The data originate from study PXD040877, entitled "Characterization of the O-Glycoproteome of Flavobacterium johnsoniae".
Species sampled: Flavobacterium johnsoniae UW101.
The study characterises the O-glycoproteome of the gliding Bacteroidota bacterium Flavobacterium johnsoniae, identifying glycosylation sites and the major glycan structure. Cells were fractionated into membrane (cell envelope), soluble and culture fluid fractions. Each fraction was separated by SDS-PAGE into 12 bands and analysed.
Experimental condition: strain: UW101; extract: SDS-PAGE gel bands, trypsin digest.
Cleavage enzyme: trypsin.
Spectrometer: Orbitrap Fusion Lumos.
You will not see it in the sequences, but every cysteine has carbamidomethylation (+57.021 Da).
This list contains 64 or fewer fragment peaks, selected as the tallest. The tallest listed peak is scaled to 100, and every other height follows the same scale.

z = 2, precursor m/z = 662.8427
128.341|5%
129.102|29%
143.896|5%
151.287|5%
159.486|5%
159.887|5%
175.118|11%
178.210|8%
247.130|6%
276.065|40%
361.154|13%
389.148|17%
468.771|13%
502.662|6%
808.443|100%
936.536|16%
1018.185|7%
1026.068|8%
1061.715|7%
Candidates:
* CDIKPNTLAHR (prob. 0.90)
Precursor mass error: -0.7 ppm
Cleavages seen: 4 of 10
Source protein: CTP synthase (pyrG, A5FHA4)
Precursor neutral mass: 1323.671 Da
Residues whose order the peaks leave open: C1-D2, P5-H10
Annotation: {"175.12": "y1", "808.44": "y7", "936.54": "y8", "468.77": "y8^2", "276.07": "b2", "389.15": "b3", "361.15": "a3"}